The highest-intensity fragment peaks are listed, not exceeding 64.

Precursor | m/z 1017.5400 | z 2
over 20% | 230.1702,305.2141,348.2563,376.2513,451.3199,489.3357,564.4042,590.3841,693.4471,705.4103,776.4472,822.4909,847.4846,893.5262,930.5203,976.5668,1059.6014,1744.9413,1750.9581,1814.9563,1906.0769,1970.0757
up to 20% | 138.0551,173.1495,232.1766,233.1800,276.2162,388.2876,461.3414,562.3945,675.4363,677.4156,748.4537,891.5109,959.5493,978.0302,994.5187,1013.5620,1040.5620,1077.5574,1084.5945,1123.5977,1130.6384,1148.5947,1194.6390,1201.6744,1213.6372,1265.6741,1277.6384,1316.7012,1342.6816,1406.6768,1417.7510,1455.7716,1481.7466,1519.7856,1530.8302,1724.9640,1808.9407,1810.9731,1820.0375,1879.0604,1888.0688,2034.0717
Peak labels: tag ion = 305.2141 | a1 = 348.2563 | b1 = 376.2513 | y1 = 451.3199 | a2 = 461.3414 | b2 = 489.3357 | y2 = 564.4042 | b3 = 590.3841 | y3-H2O = 675.4363 | a4 = 677.4156 | y3 = 693.4471 | b4 = 705.4103 | a5 = 748.4537 | b5 = 776.4472 | y4 = 822.4909 | b6 = 847.4846 | y5 = 893.5262 | b7-CH4SO = 930.5203 | y6-CH4SO = 976.5668 | b7 = 994.5187 | y6 = 1040.5620 | b8-CH4SO = 1077.5574 | y7-CH4SO = 1123.5977 | b9-CH4SO = 1148.5947 | y8-CH4SO = 1194.6390 | y9-CH4SO = 1265.6741 | b10-CH4SO = 1277.6384 | b11-CH4SO = 1406.6768 | y11-CH4SO = 1481.7466 | parent = 2034.0717
Top candidate: (+304.21)-AITDAAM(+15.99)M(+15.99)AEELK(+304.21), high, 99%
PTMs: a TMTpro tag on the N-terminus, oxidation on M7, oxidation on M8 and a TMTpro tag on K13
Formula: C74[13C]14H150N16[15N]4O29S2
Precursor mass error: -0.8 ppm
Share of listed intensity explained: 56%
Cleavages seen: 12 of 12
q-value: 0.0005
Observed mass: 2033.065 Da

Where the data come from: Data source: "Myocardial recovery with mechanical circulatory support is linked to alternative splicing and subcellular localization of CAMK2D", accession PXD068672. Species: Homo sapiens. SP3 digestion with Lys-C/trypsin, serial TiO2 then Fe-NTA phosphopeptide enrichment, TMTpro labelling, high-pH reversed-phase fractionation into 12 fractions, nanoLC C18 on Q Exactive HF-X, MS2 by HCD. Recorded for this sample: material: left ventricular myocardium. Digestion enzyme: trypsin. The peptides were measured on Q Exactive HF-X. Fragment peaks have been charge-reduced to 1+ wherever their charge could be determined.